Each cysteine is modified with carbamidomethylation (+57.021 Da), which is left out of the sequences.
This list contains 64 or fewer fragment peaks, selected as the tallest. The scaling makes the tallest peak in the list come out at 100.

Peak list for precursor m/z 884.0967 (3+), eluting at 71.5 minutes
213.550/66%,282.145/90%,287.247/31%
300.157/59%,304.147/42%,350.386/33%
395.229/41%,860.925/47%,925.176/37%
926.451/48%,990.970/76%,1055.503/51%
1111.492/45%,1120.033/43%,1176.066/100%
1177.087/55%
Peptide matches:
1. EK[Acetyl]LQEEMLQREEAENTLQSFR	very likely
Molecular formula: C111H180N32O41S
Monoisotopic mass: 2649.2704 Da
Precursor mass error: -0.8 ppm
Explained intensity: 59%
Protein's organism: Homo sapiens
Observed mass: 2649.268 Da
Ions assigned:
y14^2+: 860.925
y15^2+: 926.451
y16^2+: 990.970
y17^2+: 1055.503
y19^2+: 1176.066
b2: 300.157
b2-18: 282.145
b3-18: 395.229

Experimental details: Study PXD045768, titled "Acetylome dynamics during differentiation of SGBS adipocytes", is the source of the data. This one is from Homo sapiens. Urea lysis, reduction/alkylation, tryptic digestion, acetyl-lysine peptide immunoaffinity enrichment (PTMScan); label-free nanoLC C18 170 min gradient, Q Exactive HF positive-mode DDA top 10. The peptides come from proteins digested with trypsin. What were the spectra measured on? Q Exactive HF.